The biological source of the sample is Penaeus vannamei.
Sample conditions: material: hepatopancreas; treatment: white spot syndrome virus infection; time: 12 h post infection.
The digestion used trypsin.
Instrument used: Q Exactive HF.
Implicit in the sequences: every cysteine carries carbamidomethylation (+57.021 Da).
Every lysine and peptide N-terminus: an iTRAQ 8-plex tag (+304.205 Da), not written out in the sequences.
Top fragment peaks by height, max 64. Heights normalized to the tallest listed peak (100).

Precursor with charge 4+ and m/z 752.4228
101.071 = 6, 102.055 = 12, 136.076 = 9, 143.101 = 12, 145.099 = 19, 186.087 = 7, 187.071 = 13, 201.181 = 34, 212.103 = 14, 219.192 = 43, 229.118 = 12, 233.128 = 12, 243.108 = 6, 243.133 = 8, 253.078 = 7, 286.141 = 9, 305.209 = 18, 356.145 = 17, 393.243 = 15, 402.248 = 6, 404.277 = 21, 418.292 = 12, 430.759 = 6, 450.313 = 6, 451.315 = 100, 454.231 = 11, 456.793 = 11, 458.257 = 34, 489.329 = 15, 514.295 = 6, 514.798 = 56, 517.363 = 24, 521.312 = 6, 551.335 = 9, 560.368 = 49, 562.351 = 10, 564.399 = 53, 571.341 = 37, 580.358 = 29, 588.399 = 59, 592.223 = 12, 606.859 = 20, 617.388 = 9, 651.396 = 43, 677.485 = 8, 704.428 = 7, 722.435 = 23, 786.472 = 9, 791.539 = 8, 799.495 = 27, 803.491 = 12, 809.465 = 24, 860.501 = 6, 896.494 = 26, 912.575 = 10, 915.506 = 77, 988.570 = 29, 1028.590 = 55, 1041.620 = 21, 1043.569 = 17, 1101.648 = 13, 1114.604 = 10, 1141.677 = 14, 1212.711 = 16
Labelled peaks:
| m/z | ion |
|---|---|
| 451.315 | y1 +K |
| 564.399 | y2 +L |
| 677.485 | y3 +L |
| 404.277 | b1 +V |
| 517.363 | b2 +L |
| 588.399 | b3 +A |
| 799.495 | b5 +PN |
| 912.575 | b6 +I |
| 1041.620 | b7 +E |
| 454.231 | internal-PNIE |
| 592.223 | internal-PYSED |
| 101.071 | Imm-Q |
| 102.055 | Imm-E |
| 136.076 | Imm-Y |
| 305.209 | intact tag |
Rank 1: VLAPNIEIENPYSEDVQNLLK (prob. 99%)
Chemical formula: C121[13C]14H220N32[15N]2O42; Error: +2.9 ppm; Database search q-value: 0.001; Residues the ladder does not order: P4-N5, I8-N18